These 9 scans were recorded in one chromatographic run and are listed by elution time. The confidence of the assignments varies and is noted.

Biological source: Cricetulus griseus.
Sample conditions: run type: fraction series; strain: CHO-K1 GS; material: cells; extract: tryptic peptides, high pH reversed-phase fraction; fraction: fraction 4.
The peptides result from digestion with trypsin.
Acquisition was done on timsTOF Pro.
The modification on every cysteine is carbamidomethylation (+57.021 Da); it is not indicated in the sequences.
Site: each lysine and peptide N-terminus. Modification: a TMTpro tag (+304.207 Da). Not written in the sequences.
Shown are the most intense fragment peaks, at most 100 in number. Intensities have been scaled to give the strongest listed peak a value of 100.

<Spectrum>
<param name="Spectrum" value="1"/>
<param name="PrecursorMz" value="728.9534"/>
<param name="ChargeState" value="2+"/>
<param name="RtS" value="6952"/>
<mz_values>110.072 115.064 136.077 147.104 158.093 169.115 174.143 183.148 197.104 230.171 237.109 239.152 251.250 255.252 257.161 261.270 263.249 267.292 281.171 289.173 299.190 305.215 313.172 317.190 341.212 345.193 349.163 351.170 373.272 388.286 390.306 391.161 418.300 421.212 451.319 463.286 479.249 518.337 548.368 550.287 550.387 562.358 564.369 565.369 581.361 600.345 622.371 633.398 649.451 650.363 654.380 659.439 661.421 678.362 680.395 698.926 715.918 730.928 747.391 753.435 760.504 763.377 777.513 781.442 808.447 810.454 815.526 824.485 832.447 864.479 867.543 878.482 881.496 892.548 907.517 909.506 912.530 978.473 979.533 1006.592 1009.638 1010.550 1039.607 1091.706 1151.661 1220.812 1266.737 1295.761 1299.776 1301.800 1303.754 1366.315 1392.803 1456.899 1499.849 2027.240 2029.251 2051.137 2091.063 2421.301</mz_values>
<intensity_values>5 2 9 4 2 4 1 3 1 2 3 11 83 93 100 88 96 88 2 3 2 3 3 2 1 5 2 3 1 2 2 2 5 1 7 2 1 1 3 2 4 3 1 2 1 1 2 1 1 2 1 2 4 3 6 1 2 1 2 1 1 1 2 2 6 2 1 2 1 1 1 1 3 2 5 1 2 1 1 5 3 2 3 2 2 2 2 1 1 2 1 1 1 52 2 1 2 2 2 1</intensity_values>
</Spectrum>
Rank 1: LFDQVVK
P(correct): 0.75
Next best: n/a
Peaks accounted for: 451.319 = y1, 550.387 = y2, 649.451 = y3, 777.513 = y4, 892.548 = y5, 1039.607 = y6, 418.300 = b1, 565.369 = b2, 680.395 = b3, 808.447 = b4, 907.517 = b5, 1006.592 = b6, 390.306 = a1, 1456.899 = prec, 305.215 = whole tag

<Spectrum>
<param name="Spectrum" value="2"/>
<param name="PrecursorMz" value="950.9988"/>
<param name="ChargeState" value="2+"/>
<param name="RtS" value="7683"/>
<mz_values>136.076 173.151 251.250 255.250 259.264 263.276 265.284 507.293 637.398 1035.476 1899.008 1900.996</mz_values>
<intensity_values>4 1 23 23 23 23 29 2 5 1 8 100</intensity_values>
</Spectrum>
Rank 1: AMGYGSYMVWK
P(correct): 0.60
Next best: n/a
Peaks accounted for: 637.398 = y2, 507.293 = b2, 1900.996 = prec, 136.076 = immonium Y

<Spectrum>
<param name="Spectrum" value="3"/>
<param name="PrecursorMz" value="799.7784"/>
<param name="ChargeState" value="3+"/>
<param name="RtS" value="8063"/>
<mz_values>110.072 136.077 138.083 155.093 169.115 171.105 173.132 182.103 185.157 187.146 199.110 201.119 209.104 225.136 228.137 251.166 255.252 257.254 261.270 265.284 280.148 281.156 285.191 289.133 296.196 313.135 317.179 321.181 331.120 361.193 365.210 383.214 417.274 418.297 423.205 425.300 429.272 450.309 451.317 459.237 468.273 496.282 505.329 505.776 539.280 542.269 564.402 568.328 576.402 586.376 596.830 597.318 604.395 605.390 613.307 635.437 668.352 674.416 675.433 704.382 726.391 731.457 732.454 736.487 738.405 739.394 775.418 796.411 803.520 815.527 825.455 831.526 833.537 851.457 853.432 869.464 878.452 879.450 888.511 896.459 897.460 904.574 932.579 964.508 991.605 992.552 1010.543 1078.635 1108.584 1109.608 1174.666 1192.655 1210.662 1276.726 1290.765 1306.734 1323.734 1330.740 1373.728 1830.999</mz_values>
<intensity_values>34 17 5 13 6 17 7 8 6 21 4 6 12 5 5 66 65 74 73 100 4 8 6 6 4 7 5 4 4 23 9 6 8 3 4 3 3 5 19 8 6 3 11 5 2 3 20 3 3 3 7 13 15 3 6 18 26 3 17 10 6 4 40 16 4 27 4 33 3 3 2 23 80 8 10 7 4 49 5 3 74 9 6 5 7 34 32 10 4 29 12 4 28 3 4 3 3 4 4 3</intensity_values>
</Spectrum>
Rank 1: ISVAGVTSGNVGYLAHAIHQV
P(correct): 0.99
Next best: n/a
Modifications: only the fixed ones | Intensity explained: 20% | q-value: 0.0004
Peaks accounted for: 496.282 = y4, 704.382 = y6, 775.418 = y7, 888.511 = y8, 1108.584 = y10, 897.460 = y18^2, 418.297 = b1, 505.329 = b2, 604.395 = b3, 675.433 = b4, 732.454 = b5, 831.526 = b6, 932.579 = b7, 1830.999 = b16, 853.432 = y17-17^2, 576.402 = a3, 904.574 = a7, 110.072 = immonium H, 136.077 = immonium Y

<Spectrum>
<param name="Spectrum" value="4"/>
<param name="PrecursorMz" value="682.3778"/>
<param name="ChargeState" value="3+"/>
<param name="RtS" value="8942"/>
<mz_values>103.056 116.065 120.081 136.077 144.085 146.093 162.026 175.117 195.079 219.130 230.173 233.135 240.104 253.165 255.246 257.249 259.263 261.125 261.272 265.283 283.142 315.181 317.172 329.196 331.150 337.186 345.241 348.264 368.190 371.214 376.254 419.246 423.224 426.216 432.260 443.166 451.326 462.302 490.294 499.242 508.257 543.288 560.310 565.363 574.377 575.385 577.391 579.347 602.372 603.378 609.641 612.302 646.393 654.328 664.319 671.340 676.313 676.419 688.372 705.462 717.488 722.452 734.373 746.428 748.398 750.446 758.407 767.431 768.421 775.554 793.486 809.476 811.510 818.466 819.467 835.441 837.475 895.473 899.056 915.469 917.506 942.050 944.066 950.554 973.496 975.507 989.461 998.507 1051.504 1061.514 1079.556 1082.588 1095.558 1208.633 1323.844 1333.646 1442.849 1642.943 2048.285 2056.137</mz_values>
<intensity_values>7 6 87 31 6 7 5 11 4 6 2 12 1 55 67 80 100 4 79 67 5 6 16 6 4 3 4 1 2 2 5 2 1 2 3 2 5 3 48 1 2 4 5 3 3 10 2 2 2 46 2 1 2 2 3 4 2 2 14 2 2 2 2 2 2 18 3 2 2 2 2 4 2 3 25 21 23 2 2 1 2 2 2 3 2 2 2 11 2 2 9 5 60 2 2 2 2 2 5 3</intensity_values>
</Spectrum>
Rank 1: ANIFSIPYFQQTGVR
P(correct): 0.99
Next best: n/a
Modifications: only the fixed ones | Intensity explained: 39% | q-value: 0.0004
Peaks accounted for: 175.117 = y1, 432.260 = y4, 560.310 = y5, 688.372 = y6, 835.441 = y7, 998.507 = y8, 1095.558 = y9, 1208.633 = y10, 376.254 = b1, 490.294 = b2, 603.378 = b3, 750.446 = b4, 837.475 = b5, 950.554 = b6, 543.288 = y5-17, 671.340 = y6-17, 819.467 = b5-18, 462.302 = a2, 575.385 = a3, 722.452 = a4, 120.081 = immonium F, 136.077 = immonium Y

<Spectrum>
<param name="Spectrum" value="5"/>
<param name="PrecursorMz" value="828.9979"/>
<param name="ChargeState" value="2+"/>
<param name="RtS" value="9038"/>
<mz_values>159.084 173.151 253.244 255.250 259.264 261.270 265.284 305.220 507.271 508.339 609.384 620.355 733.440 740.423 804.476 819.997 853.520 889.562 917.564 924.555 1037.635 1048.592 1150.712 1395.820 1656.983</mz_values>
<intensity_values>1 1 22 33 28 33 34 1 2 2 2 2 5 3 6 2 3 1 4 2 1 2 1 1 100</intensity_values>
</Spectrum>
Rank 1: SDLLALMTGK
P(correct): 0.90
Next best: n/a
Modifications: only the fixed ones | Intensity explained: 47% | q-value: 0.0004
Peaks accounted for: 508.339 = y2, 609.384 = y3, 740.423 = y4, 853.520 = y5, 924.555 = y6, 1037.635 = y7, 1150.712 = y8, 507.271 = b2, 620.355 = b3, 733.440 = b4, 804.476 = b5, 917.564 = b6, 1048.592 = b7, 889.562 = a6, 819.997 = prec-18^2, 1656.983 = prec

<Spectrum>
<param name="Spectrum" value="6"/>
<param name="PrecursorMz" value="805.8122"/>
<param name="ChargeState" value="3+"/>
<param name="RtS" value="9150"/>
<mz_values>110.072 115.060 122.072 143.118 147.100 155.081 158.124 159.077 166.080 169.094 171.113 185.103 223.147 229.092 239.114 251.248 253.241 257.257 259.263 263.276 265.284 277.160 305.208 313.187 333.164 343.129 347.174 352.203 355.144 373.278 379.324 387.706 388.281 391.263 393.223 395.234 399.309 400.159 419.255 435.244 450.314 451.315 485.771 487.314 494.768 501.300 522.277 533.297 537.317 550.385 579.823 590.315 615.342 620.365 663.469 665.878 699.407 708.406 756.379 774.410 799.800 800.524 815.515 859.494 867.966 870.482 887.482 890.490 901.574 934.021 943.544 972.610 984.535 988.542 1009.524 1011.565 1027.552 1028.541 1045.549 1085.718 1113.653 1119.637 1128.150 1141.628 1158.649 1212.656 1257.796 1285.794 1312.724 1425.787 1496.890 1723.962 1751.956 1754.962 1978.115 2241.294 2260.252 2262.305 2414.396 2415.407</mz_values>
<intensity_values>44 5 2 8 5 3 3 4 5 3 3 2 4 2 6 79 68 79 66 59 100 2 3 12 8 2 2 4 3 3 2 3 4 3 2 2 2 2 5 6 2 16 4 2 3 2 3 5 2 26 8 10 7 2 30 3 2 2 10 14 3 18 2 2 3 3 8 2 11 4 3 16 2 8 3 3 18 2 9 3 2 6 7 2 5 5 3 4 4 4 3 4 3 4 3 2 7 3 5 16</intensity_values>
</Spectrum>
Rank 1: NNGPSLTGLATIATHLVK
P(correct): 0.50
Next best: NNGPSITGLATIATHLVK, 0.50
Peaks accounted for for the leading candidate: 451.315 = y1, 550.385 = y2, 663.469 = y3, 800.524 = y4, 901.574 = y5, 972.610 = y6, 1085.718 = y7, 1257.796 = y9, 419.255 = b1, 533.297 = b2, 590.315 = b3, 774.410 = b5, 887.482 = b6, 988.542 = b7, 1045.549 = b8, 1158.649 = b9, 756.379 = b5-18, 1027.552 = b8-18, 1028.541 = b8-17, 1141.628 = b9-17, 1212.656 = b10-17, 1312.724 = b11-18, 1425.787 = b12-18, 867.966 = b15-18^2, 391.263 = a1, 859.494 = a6, 799.800 = prec-18^3, 2415.407 = prec, 110.072 = immonium H

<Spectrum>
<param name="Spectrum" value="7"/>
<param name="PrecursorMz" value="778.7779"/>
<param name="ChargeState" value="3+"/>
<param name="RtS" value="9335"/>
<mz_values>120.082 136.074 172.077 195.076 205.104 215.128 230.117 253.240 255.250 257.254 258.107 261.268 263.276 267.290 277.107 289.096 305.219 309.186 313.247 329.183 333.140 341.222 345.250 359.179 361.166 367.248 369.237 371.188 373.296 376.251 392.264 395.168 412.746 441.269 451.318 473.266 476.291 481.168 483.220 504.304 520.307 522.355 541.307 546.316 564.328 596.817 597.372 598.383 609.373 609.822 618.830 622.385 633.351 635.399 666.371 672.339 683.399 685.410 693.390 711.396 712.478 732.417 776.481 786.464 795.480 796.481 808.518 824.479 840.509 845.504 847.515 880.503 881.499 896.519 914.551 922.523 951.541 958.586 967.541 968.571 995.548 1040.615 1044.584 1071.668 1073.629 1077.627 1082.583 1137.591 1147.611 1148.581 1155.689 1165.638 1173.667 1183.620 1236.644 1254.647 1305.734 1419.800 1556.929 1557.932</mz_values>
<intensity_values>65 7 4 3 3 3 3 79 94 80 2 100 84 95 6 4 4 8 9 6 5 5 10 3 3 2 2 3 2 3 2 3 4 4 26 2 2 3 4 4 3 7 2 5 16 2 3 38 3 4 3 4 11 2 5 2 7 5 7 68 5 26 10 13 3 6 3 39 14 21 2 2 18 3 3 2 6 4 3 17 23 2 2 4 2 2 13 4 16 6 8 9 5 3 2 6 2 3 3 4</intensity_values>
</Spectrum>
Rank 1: AQEVLIN[Deamidated]TVFQTYAK
P(correct): 0.45
Next best: AQEVLINTVFQTYAK with an M+1 precursor, 0.35; AQEVLINTVFQ[Deamidated]TYAK, 0.10
Peaks accounted for for the leading candidate: 451.318 = y1, 522.355 = y2, 685.410 = y3, 786.464 = y4, 376.251 = b1, 504.304 = b2, 633.351 = b3, 732.417 = b4, 845.504 = b5, 958.586 = b6, 896.519 = y5-18, 120.082 = immonium F, 136.074 = immonium Y

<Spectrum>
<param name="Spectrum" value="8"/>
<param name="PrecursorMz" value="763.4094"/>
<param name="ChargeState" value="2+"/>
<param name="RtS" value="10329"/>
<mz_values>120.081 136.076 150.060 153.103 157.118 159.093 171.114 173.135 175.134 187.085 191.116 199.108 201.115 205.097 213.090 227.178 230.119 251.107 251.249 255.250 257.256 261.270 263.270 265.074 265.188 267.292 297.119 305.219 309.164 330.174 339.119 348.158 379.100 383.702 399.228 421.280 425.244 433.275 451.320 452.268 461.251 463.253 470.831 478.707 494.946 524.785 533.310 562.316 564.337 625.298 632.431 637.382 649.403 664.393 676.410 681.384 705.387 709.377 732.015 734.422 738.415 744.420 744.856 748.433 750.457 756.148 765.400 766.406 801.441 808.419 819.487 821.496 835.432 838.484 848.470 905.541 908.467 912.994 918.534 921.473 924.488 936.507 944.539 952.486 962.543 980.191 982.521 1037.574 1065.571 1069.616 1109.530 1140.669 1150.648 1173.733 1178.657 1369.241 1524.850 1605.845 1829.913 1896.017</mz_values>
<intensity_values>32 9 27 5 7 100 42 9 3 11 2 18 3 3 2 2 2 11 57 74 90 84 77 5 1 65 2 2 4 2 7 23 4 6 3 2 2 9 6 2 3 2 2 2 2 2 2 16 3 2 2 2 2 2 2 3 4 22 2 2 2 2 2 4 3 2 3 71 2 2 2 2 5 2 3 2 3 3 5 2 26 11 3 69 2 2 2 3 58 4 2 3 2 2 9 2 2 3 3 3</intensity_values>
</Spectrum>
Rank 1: QEFGWLLPTM
P(correct): 0.65
Next best: QEFGWILPTM, 0.35
Peaks accounted for for the leading candidate: 150.060 = y1, 251.107 = y2, 348.158 = y3, 433.275 = b1, 562.316 = b2, 709.377 = b3, 766.406 = b4, 952.486 = b5, 1065.571 = b6, 1178.657 = b7, 681.384 = a3, 738.415 = a4, 924.488 = a5, 1037.574 = a6, 120.081 = immonium F, 159.093 = immonium W

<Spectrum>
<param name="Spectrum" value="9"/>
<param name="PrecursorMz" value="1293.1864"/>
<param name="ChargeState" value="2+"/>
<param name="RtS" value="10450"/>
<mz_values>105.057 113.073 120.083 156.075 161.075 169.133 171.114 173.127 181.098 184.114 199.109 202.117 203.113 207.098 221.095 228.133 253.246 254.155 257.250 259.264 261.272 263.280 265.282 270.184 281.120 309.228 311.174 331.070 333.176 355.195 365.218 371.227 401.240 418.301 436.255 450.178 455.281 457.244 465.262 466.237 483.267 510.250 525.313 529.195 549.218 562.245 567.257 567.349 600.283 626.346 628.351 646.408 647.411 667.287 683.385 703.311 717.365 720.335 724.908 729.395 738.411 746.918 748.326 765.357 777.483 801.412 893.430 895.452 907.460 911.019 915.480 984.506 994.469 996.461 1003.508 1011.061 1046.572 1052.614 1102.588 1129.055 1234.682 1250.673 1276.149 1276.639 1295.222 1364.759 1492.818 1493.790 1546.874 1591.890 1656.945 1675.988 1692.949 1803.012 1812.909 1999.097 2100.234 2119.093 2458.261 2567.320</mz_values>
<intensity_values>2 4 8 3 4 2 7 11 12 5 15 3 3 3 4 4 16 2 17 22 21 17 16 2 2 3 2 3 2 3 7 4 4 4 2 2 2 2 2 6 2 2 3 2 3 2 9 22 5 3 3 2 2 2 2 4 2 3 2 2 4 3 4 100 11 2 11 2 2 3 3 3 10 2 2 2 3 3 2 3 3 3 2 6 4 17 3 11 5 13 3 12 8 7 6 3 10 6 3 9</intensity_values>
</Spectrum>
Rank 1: LLDFGSLSNLQVTQPTVGMNF
P(correct): 0.90
Next best: n/a
Modifications: only the fixed ones | Intensity explained: 33% | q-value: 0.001
Peaks accounted for: 567.257 = y5, 765.357 = y7, 893.430 = y8, 994.469 = y9, 418.301 = b1, 646.408 = b3, 1364.759 = b10, 1492.818 = b11, 1591.890 = b12, 1692.949 = b13, 450.178 = y4-18, 748.326 = y7-17, 1234.682 = b9-17, 1803.012 = b14-18, 355.195 = int(PTVG), 600.283 = int(PTVGMN), 120.083 = immonium F